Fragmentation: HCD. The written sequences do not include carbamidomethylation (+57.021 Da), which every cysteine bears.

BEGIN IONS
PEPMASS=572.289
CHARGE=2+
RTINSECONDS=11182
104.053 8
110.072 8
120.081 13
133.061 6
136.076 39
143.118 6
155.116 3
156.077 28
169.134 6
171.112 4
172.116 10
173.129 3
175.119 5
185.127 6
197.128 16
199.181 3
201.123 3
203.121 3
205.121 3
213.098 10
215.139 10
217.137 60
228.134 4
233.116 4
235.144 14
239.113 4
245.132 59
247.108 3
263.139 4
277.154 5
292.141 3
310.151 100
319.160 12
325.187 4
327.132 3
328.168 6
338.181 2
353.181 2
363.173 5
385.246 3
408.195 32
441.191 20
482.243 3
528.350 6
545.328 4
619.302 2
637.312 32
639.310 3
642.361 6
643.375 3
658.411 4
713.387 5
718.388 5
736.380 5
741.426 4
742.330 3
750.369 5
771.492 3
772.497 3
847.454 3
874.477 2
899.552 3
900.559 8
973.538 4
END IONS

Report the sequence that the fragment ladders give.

With a charge of 2+, the precursor at m/z 572.289 amounts to 1142.563 Da as a neutral molecule.

y ions, from the C-terminus, starting at water plus a proton (19.018):
y1 156.077: +137.059 = H
y2 213.098: +57.021 = G
y3 310.151: +97.053 = P
y4 441.191: +131.040 = M
y6 637.312: +196.121 = a gap that fits P + V (order open)
y7 736.380: +99.068 = V
Gap between the last y ion and the whole peptide (MH+): 407.19 = residues not identified by this step

b fragments, read from the N-terminus, starting with one proton (1.007):
b2 245.132: +244.125 = a gap that fits F + P, or L/I + M (order open)
b3 408.195: +163.063 = Y

Sequence with mass gaps: <244.125>YV<196.121>MPGH.

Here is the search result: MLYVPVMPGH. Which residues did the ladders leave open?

ML weighs 244.125, for the gap of 244.125.
PV weighs 196.121, for the gap of 196.121.
Total: 1142.562 Da calculated, 1142.563 Da from the precursor.

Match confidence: 0.99
Assignments:
104.053: M immonium
110.072: H immonium
136.076: Y immonium
156.077: y1
169.134: int(VP-CO)
197.128: int(VP)
213.098: y2
217.137: a2
235.144: int(YV-CO)
245.132: b2
263.139: int(YV)
277.154: int(LY)
292.141: y3-H2O
310.151: y3
319.160: y6++
328.168: int(PVM)
408.195: b3
441.191: y4
482.243: int(PVMPG)
637.312: y6
736.380: y7